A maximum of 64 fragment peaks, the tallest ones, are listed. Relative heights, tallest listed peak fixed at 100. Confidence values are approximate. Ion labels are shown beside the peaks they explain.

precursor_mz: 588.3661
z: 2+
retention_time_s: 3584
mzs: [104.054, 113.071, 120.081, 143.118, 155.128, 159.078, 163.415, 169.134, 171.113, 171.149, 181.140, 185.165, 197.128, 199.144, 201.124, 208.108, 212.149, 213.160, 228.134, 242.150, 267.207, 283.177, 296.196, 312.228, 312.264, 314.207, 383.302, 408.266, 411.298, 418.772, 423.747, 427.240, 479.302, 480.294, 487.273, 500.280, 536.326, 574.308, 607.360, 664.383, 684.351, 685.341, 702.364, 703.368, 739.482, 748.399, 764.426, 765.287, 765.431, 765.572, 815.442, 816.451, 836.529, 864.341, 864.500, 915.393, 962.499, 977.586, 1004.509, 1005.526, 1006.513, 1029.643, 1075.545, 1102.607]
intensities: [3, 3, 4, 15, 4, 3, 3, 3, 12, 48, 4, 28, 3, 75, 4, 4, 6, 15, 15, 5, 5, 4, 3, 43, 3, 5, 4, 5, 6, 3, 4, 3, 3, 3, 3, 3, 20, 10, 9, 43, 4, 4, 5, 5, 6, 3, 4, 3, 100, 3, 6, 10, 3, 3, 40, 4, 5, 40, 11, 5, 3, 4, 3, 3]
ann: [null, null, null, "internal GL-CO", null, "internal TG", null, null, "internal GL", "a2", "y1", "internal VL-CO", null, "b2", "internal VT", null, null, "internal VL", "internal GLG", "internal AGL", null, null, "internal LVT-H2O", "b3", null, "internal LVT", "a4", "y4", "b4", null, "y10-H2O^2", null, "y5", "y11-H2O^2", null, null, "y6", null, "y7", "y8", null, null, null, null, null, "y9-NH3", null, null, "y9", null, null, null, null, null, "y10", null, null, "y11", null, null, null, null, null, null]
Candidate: VVLVTGAGAGLGR(+6.02)
Match confidence: confident
Formula: C45[13C]6H92N16O15
Error: +4.0 ppm
From protein: Peroxisomal multifunctional enzyme type 2 (HSD17B4, P51659)
Organism: Homo sapiens
Precursor neutral mass: 1174.718 Da
Order taken from the database: G10-G12

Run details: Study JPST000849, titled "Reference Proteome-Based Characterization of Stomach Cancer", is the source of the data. This sample is of Homo sapiens origin. Recorded for this sample: strain: MKN-45; material: cells; health: stomach cancer; fraction: fraction 7. The peptides come from proteins digested with trypsin. Acquisition: HCD on Q Exactive.